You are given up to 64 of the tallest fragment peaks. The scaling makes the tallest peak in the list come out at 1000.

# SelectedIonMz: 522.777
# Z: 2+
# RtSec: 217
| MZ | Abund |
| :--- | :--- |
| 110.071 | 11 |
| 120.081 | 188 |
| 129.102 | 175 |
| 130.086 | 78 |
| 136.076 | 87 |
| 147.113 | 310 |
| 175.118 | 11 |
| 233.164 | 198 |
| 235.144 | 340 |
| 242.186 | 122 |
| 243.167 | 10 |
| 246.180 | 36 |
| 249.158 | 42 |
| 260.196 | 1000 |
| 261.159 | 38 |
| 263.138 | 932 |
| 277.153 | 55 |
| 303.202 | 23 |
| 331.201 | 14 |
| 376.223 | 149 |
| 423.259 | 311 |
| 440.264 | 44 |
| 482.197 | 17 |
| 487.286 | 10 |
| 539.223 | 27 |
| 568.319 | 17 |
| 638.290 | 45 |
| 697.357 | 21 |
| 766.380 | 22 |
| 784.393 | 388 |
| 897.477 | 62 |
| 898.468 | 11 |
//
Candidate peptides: {"FLSEQHGVK": "99%"}
Elemental formula: C47H73N13O14
Calculated mass: 1043.5400 Da
Matched intensity: 34%
Bonds covered: 8 of 8
Measured neutral mass: 1043.539 Da
Assigned peaks:
* 110.071 = imm. H
* 120.081 = imm. F
* 129.102 = y1-H2O
* 130.086 = y1-NH3
* 147.113 = y1
* 233.164 = a2
* 246.180 = y2
* 261.159 = b2
* 303.202 = y3
* 440.264 = y4
* 482.197 = int. SEQH
* 568.319 = y5
* 697.357 = y6
* 766.380 = y7-H2O
* 784.393 = y7
* 897.477 = y8

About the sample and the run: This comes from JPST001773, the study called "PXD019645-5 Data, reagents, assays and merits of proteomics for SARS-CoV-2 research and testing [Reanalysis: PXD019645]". Cleavage enzyme: trypsin. Which instrument? Orbitrap Fusion Lumos.